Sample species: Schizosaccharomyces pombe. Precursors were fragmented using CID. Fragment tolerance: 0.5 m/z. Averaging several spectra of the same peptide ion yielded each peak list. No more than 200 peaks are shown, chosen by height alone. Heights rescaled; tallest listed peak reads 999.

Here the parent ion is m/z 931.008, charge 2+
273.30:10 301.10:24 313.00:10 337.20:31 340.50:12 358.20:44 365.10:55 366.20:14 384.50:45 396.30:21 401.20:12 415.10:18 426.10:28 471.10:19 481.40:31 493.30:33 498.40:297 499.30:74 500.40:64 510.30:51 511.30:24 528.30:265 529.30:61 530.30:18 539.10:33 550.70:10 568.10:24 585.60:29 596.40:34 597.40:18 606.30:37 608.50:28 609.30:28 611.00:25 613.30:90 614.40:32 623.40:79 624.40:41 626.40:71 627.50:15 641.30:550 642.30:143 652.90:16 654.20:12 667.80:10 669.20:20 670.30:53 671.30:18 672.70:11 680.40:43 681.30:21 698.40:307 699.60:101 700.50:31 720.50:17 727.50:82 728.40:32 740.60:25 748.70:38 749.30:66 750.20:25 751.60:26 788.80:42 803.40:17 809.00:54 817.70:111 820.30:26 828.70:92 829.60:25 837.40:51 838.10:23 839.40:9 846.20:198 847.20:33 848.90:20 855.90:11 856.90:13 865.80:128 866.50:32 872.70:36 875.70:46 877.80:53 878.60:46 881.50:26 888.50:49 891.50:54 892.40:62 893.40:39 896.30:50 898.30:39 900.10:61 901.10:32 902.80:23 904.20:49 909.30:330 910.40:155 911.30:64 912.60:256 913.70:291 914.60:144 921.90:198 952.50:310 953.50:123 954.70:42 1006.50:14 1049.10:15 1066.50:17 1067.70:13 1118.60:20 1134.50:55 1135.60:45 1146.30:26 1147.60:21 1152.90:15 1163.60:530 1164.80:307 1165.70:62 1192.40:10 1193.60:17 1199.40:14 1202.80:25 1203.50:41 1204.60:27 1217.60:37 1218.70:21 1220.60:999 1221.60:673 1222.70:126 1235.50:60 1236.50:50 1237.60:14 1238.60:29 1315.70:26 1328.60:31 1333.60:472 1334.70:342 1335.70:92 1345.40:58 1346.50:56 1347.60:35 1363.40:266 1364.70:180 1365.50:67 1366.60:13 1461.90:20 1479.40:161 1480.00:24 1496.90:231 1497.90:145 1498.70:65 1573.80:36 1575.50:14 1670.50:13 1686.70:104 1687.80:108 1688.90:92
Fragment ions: 1220.60 y(11), 1221.60 y(11) M+1, 641.30 b(6), 1163.60 y(10), 1333.60 y(12), 1334.70 y(12) M+1, 909.30 b(9), 952.50 y(8), 698.40 b(7), 498.40 y(4), 1363.40 b(13), 528.30 b(5), 1496.90 y(13), 921.90 parent-H2O++, 846.20 y(15)++, 910.40 b(9) M+1, 1497.90 y(13) M+1, 642.30 b(6) M+1, 953.50 y(8) M+1, 817.70 y(14)++, 1687.80 b(16) M+1, 1686.70 b(16), 699.60 b(7) M+1, 613.30 a(6), 727.50 y(6), 623.40 b(6)-H2O, 499.30 y(4) M+1, 626.40 y(5), 892.40 b(9)-NH3, 529.30 b(5) M+1, 1235.50 b(12), 365.10 b(4), 1134.50 b(11), 891.50 b(9)-H2O, 670.30 a(7), 510.30 b(5)-H2O, 1236.50 b(12) M+1, 1135.60 b(11) M+1, 680.40 b(7)-H2O, 624.40 b(6)-H2O M+1, 893.40 b(9)-NH3 M+1, 1217.60 b(12)-H2O, 1573.80 b(15), 728.40 y(6) M+1, 337.20 a(4), 1315.70 y(12)-H2O, 681.30 b(7)-H2O M+1, 1218.70 b(12)-H2O M+1, 627.50 y(5) M+1, 366.20 b(4) M+1
Ranking: {"GIGHYLGPNPQTQPILR": "very strong"}
Calculated mass: 1860.0006 Da | Backbone bonds with an ion: 12 of 16 | Protein: Dolichyl-diphosphooligosaccharide--protein glycosyltransferase subunit wbp1 (wbp1, O59866) | Protein's organism: Schizosaccharomyces pombe